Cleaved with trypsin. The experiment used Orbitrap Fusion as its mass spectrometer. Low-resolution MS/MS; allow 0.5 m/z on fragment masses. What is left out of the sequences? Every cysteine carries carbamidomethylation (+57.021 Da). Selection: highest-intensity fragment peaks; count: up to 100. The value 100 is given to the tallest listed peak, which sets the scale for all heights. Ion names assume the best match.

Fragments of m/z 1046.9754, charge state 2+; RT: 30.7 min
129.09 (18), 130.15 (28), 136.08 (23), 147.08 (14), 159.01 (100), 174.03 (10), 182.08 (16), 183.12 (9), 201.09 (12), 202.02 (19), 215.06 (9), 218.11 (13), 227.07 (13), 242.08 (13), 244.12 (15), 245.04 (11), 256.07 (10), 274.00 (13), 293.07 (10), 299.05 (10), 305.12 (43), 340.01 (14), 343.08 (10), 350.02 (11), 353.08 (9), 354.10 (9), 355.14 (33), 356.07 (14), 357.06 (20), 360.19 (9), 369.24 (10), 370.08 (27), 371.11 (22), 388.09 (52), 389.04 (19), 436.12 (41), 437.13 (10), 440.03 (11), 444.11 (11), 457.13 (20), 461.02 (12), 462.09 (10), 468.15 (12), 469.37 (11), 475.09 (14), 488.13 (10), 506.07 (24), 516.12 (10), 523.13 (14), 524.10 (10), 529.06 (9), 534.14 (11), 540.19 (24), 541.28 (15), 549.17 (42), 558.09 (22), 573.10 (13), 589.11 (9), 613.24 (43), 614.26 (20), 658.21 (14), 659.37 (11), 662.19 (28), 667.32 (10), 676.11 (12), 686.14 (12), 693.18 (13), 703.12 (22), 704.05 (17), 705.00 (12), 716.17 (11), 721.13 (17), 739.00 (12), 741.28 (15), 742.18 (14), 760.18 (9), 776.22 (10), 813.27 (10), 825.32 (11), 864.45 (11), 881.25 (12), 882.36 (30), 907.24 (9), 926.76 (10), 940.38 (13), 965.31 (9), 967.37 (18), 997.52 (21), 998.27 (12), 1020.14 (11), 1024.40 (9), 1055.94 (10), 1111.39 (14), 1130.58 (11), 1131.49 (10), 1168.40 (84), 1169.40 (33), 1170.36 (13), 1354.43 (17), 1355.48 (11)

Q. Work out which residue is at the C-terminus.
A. Lysine [K].

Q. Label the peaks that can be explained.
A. {"y1 +K": 147.08, "y2 +A": 218.11, "y3 +S": 305.12, "y4 +M": 436.12, "y5 +L": 549.17, "y6 +I": 662.19, "y7 +Y": 825.32, "y8 +G": 882.36, "y9 +D": 997.52, "y10 +N": 1111.39, "y11 +G": 1168.40, "y12 +W": 1354.43, "b2 +NS": 202.02, "b3 +W": 388.09, "b4 +S": 475.09, "b3-H2O": 370.08, "b4-H2O": 457.13, "b5-H2O": 558.09, "b6-H2O": 721.13, "b7-H2O": 907.24, "b8-NH3": 965.31, "a2": 174.03, "Imm-Y": 136.08, "Imm-W": 159.01, "b3 isotope": 389.04, "y4 isotope": 437.13, "y11 isotope": 1169.40, "y12 isotope": 1355.48}

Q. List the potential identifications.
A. NSWSTYWGNDGYILMSAK
Certainty: 99%

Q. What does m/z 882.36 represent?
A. Assignment for m/z 882.36: y8, i.e. the last 8 residues (GYILMSAK), charge 1+.

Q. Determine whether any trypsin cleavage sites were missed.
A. None were missed.

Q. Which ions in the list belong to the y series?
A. y1, y2, y3, y4, y5, y6, y7, y8, y9, y10, y11 and y12.

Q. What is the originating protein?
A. 26-29kD-proteinase (CtsK1, Q9V3U6, Drosophila melanogaster), residues 517 to 534.